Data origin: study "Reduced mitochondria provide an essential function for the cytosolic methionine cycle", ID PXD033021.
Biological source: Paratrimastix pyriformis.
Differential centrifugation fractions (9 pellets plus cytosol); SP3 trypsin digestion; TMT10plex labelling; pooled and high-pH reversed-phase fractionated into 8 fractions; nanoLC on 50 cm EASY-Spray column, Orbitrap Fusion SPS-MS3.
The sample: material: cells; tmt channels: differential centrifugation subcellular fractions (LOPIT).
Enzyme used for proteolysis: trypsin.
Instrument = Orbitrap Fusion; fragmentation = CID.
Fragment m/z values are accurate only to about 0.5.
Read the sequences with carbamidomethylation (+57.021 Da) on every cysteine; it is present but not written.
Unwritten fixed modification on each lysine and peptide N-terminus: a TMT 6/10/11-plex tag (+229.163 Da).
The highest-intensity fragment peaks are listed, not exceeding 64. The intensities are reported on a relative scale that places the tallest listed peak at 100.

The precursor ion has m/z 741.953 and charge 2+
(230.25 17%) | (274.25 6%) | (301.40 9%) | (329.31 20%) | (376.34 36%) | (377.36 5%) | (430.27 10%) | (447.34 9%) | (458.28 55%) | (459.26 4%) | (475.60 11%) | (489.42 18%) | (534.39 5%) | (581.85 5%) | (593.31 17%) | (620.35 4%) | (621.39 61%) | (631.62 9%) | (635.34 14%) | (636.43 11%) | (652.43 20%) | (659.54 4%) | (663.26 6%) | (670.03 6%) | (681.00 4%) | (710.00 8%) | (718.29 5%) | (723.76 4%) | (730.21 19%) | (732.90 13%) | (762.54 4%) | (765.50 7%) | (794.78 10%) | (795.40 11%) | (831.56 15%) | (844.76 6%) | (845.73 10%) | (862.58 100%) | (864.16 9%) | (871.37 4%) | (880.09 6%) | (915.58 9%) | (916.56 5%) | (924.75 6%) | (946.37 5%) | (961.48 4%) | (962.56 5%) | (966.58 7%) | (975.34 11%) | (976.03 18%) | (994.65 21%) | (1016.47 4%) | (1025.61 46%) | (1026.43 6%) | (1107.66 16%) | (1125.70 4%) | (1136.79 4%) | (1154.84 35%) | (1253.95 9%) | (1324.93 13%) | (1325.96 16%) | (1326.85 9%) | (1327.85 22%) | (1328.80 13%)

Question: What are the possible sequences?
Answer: VEYPLYIK
How sure: very strong

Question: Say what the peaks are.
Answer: a(1) at 301.40 | b(1) at 329.31 | y(1) at 376.34 | y(1) 13C at 377.36 | a(2) at 430.27 | b(2) at 458.28 | b(2) 13C at 459.26 | y(2) at 489.42 | a(3) at 593.31 | b(3) at 621.39 | y(3) at 652.43 | prec-H2O(2+) at 732.90 | y(4) at 765.50 | b(5) at 831.56 | y(5) at 862.58 | a(6) at 966.58 | b(6) at 994.65 | y(6) at 1025.61 | y(6) 13C at 1026.43 | b(7) at 1107.66 | y(7)-H2O at 1136.79 | y(7) at 1154.84

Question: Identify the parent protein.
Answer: Bardet-Biedl syndrome 4 protein (PAPYR_7796, A0ABQ8UJ84), residues 55 to 62.

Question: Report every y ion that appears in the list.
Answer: y1, y2, y3, y4, y5, y6 and y7.

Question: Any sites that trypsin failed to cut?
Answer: No missed cleavages.